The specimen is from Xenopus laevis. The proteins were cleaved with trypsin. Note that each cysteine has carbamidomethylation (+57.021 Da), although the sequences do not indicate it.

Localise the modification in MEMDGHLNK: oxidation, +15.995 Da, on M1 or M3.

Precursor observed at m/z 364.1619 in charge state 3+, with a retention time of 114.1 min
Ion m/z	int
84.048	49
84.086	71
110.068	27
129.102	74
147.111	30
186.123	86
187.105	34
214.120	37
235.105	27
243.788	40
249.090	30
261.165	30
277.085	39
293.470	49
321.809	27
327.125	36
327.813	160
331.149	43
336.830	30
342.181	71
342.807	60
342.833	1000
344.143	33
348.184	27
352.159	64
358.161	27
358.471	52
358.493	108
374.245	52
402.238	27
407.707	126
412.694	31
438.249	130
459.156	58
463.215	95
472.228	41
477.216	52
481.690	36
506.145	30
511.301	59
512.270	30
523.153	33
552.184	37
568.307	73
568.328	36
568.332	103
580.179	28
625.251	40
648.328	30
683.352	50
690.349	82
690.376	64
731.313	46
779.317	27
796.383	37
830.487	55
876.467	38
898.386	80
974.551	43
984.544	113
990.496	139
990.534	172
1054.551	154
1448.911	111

With the modification at M1, the peptide reads M[Oxidation]EMDGHLNK. The fragment evidence, b2 at 277.085, y7 2+ at 407.707 and y8 2+ at 472.228, agrees with M1 but not with M3.

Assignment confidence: secure
What each peak is:
m/z 84.048: Imm-E-H2O
m/z 129.102: y1-H2O
m/z 147.111: y1
m/z 249.090: a2
m/z 261.165: y2
m/z 277.085: b2
m/z 342.181: y6 2+
m/z 342.833: parent-CH4SO 3+
m/z 358.161: parent-H2O 3+
m/z 358.493: parent-NH3 3+
m/z 374.245: y3
m/z 407.707: y7 2+
m/z 459.156: b4-CH4SO
m/z 463.215: y8-H2O 2+
m/z 472.228: y8 2+
m/z 511.301: y4
m/z 523.153: b4
m/z 552.184: a5
m/z 568.328: y5
m/z 580.179: b5
m/z 683.352: y6
m/z 796.383: y7-H2O